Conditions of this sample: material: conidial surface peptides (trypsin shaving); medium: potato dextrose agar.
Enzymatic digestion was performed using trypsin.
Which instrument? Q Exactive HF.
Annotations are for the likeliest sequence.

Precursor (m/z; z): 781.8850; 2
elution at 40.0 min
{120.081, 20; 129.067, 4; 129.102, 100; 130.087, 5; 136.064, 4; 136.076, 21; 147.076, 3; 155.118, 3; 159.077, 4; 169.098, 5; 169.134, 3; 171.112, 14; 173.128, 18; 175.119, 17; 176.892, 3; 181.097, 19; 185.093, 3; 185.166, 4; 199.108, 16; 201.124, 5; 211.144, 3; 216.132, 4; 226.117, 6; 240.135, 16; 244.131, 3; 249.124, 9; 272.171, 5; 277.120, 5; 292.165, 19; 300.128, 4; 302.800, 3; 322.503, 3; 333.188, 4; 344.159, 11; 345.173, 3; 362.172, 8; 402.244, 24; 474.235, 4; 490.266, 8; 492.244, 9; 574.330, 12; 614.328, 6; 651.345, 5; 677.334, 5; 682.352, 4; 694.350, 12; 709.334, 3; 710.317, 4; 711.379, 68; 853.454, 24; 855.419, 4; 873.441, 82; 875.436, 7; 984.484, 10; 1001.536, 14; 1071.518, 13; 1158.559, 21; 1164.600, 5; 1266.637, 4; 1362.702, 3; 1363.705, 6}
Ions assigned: y1 at 175.12; y3 at 402.24; y5 at 614.33; y6 at 711.38; y8 at 853.45; y9 at 984.48; y10 at 1071.52; y11 at 1158.56; b2 at 277.12; b4 at 492.24; b6 at 710.32; y6-NH3 at 694.35; b4-H2O at 474.24; a2 at 249.12; int. AAP at 240.14; F immonium at 120.08
Ranked matches: {"FEKSSMAAPPDNLR": "99%"}
Molecular formula: C67H107N19O22S
Theoretical neutral mass: 1561.7559 Da
Mass error: -0.3 ppm
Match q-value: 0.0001
Observed mass: 1561.755 Da
Order not fixed by the main ion series: F1-E2, P10-D11, N12-L13